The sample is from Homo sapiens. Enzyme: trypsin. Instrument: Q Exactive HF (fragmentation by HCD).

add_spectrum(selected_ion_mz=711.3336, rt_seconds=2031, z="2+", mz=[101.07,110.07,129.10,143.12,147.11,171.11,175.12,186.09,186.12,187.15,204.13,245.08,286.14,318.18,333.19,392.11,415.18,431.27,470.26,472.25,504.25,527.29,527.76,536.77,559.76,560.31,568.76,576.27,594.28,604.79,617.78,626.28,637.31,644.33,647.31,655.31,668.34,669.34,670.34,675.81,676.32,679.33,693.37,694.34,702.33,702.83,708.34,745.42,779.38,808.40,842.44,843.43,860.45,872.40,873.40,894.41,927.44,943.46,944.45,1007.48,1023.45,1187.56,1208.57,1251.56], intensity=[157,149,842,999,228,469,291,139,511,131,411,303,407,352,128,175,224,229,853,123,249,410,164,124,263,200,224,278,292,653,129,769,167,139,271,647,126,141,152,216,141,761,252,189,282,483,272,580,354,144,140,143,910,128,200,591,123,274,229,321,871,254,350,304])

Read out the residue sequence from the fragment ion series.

For the precursor at m/z 711.3336 in charge state 2+, the neutral mass is 1420.653 Da.

The y-ion series, read from the C-terminus, with a start of 19.018 (water plus a proton):
y1 147.11: +128.09 = K
y2 204.13: +57.02 = G
y3 318.18: +114.05 = N
y4 431.27: +113.09 = L/I
y5 560.31: +129.04 = E
y7 745.42: +185.11 = tentatively G + K, order unknown
y8 860.45: +115.03 = tentatively D
y9 1007.48: +147.03 = M(+15.99)
y11 1251.56: +244.08 = tentatively D + E, or M(+15.99) + P, order unknown
From the final y ion to the whole peptide (MH+): 170.10 = tentatively A + V, or G + L/I, order unknown

b ions in order from the N-terminus, measured from a proton (1.007):
b2 171.11: +170.10 = tentatively A + V, or G + L/I, order unknown
b3 286.14: +115.03 = D
b4 415.18: +129.04 = E

Result: {170.10}DEM(+15.99){115.03}{185.11}ELNGK, incomplete where a mass is shown. I and L are not distinguished.

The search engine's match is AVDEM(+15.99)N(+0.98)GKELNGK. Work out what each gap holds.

170.10 Da is AV, whose residues add up to 170.106.
115.03 Da is N(+0.98), whose residues add up to 115.027.
185.11 Da is GK, whose residues add up to 185.116.
The whole peptide comes to 1420.650 Da, against 1420.653 measured.

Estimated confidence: confident
Peaks accounted for: 129.10 (y1-H2O) | 143.12 (a2) | 147.11 (y1) | 171.11 (b2) | 186.12 (y2-H2O) | 204.13 (y2) | 286.14 (b3) | 318.18 (y3) | 392.11 (int DEM(+15.99)) | 415.18 (b4) | 431.27 (y4) | 472.25 (y9-CH4SO++) | 504.25 (y9++) | 536.77 (y10-CH4SO++) | 559.76 (y10-H2O++) | 560.31 (y5) | 568.76 (y10++) | 594.28 (y11-CH4SO++) | 626.28 (y11++) | 675.81 (y12++) | 679.33 (parent-CH4SO++) | 702.33 (parent-H2O++) | 745.42 (y7) | 842.44 (y8-H2O) | 843.43 (y8-NH3) | 860.45 (y8) | 1007.48 (y9) | 1187.56 (y11-CH4SO) | 1251.56 (y11)